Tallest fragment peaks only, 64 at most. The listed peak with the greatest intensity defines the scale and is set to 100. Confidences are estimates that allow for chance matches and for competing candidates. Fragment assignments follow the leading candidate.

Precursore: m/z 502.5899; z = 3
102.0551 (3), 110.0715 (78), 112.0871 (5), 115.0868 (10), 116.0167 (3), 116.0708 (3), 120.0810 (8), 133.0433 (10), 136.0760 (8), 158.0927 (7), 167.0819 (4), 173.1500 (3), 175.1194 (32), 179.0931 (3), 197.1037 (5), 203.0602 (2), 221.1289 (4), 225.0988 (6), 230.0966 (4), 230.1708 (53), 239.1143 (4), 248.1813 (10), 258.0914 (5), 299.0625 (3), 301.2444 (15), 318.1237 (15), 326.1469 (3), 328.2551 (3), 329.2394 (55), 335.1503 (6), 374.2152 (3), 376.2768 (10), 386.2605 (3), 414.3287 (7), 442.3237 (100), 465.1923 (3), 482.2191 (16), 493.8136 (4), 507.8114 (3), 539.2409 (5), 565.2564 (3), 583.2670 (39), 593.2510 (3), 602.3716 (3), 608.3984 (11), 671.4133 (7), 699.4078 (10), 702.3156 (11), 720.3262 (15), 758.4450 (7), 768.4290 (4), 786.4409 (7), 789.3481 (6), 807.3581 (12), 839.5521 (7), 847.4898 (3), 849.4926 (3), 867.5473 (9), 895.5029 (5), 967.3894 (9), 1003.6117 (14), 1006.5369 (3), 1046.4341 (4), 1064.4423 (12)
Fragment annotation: y1 +R at 175.12, y2 +C[+57.0215] at 335.15, y3 +F at 482.22, y4 +T at 583.27, y5 +H at 720.33, y6 +S at 807.36, y7 +C[+57.0215] at 967.39, y8 +P at 1064.44, b1 +[+229.1629]-V at 329.24, b2 +L at 442.32, b4 +PC[+57.0215] at 699.41, b5 +S at 786.44, y1-NH3 at 158.09, y2-NH3 at 318.12, y3-NH3 at 465.19, y4-H2O at 565.26, y5-H2O at 702.32, y6-H2O at 789.35, y8-H2O at 1046.43, b5-H2O at 768.43, b7-H2O at 1006.54, a1 at 301.24, a2 at 414.33, a4 at 671.41, a5 at 758.45, int SH-CO at 197.10, int SH at 225.10, int PC[+57.0215]-CO at 230.10, int HT at 239.11, int PC[+57.0215] at 258.09, int SHT at 326.15, immonium H at 110.07, immonium R-NH3 at 112.09, immonium F at 120.08, immonium C(cam) at 133.04, cleaved tag at 230.17
Ranked matches:
* [+229.1629]-VLPC[+57.0215]SHTFC[+57.0215]R: very high, 99%
Modified residues: a TMT 6/10/11-plex tag on the N-terminus, carbamidomethylation on C4 and carbamidomethylation on C9; Elemental formula: C62[13C]4H105N18[15N]O17S2; Monoisotopic mass: 1504.7482 Da; Intensity explained: 80%

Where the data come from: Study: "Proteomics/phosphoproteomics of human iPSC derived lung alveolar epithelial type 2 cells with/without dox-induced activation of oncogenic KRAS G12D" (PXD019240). The biological material was derived from Homo sapiens. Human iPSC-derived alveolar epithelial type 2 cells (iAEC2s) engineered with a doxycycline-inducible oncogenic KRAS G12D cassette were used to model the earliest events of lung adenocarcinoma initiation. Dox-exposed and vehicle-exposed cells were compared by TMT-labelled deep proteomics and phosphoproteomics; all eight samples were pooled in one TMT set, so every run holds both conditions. The sample: strain: iPSC line with NKX2-1 GFP and SFTPC tdTomato reporters; material: iPSC-derived alveolar epithelial type 2 cells; genotype: doxycycline-inducible KRAS G12D in AAVS1; extract: whole proteome; tmt mix: doxycycline vs vehicle. Digestion was done with trypsin. The mass spectrometer was Q Exactive HF-X. Charge deconvolution was applied to those fragments whose charge was readable.